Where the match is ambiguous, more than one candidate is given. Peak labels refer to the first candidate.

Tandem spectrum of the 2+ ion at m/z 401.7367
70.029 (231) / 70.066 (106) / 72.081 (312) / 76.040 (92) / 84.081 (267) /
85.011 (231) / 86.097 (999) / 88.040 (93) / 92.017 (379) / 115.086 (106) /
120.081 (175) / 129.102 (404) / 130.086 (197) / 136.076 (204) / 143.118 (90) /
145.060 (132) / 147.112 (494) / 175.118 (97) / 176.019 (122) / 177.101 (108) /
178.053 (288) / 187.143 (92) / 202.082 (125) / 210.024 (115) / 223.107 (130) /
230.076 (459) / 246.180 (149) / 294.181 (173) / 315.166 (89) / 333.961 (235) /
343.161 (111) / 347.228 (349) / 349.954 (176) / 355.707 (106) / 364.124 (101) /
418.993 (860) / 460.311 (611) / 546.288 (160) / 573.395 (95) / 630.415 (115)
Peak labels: 72.081 (imm. V), 84.081 (imm. K-NH3), 86.097 (imm. L/I), 88.040 (imm. D), 129.102 (y1-H2O), 130.086 (y1-NH3), 145.060 (a1), 147.112 (y1), 202.082 (a2), 230.076 (b2), 246.180 (y2), 315.166 (a3), 343.161 (b3), 347.228 (y3), 460.311 (y4), 573.395 (y5), 630.415 (y6)
Candidates:
1) (cam)-DGIITVK, probability 0.50
2) D(cam)GIITVK, probability 0.40
The doubt is over which residue is modified.
Measured neutral mass: 801.459 Da

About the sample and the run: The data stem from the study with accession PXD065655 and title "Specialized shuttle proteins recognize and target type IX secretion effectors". Material from Flavobacterium johnsoniae was analysed. Sample conditions: strain: CJ1827 (streptomycin-resistant derivative of ATCC 17061); material: cell lysate; medium: Casitone Yeast Extract (CYE); extract: anti-GFP co-immunoprecipitation after DSSO cross-linking. Digestion was done with trypsin. Spectrometer: Q Exactive Plus. These are deconvoluted peaks, so an ion of higher charge, the precursor included, can appear at its 1+ m/z.